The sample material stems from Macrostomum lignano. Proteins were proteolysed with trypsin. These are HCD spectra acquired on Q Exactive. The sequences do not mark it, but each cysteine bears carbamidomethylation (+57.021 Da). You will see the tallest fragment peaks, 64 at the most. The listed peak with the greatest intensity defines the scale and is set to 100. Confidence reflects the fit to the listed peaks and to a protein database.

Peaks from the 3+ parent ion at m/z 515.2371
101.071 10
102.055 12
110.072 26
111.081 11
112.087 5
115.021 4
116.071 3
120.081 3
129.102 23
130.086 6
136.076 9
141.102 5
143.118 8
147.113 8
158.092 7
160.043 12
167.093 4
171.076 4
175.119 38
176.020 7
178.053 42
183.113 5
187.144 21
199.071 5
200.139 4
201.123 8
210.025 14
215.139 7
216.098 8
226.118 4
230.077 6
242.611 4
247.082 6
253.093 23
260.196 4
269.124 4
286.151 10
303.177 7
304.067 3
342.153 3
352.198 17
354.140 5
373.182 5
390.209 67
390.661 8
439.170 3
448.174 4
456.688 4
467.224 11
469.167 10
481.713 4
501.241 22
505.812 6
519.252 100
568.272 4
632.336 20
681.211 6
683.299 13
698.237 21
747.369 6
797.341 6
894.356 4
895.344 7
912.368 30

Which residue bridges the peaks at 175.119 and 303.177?
The gap equals 128.058 and corresponds to glutamine (Q), which has a residue mass of 128.059.

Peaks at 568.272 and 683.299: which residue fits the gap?
The difference is 115.027, which corresponds to aspartate (D), residue mass 115.027.

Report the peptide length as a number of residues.
Residue count: 13.

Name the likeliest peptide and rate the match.
TIHDTDNDLESQR [high, 99%]

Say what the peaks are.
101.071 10 Q immonium
102.055 12 E immonium
110.072 26 H immonium
111.081 11 ?
112.087 5 R-17 immonium
115.021 4 ?
116.071 3 ?
120.081 3 ?
129.102 23 ?
130.086 6 ?
136.076 9 ?
141.102 5 ?
143.118 8 ?
147.113 8 ?
158.092 7 y1-17
160.043 12 ?
167.093 4 ?
171.076 4 ?
175.119 38 y1
176.020 7 ?
178.053 42 ?
183.113 5 ?
187.144 21 a2
199.071 5 ?
200.139 4 ?
201.123 8 ?
210.025 14 ?
215.139 7 b2
216.098 8 int(SQ)
226.118 4 ?
230.077 6 int(DN)
242.611 4 ?
247.082 6 ?
253.093 23 int(HD)
260.196 4 ?
269.124 4 ?
286.151 10 y2-17
303.177 7 y2
304.067 3 ?
342.153 3 b6^2
352.198 17 b3
354.140 5 int(HDT)
373.182 5 y3-17
390.209 67 y3
390.661 8 b7-17^2
439.170 3 ?
448.174 4 b8-17^2
456.688 4 b8^2
467.224 11 b4
469.167 10 int(HDTD)
481.713 4 ?
501.241 22 y4-18
505.812 6 ?
519.252 100 y4
568.272 4 b5
632.336 20 y5
681.211 6 ?
683.299 13 b6
698.237 21 ?
747.369 6 y6
797.341 6 b7
894.356 4 b8-18
895.344 7 b8-17
912.368 30 b8

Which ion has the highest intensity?
The ion y4 accounts for m/z 519.252: the last 4 residues (ESQR), charge 1+.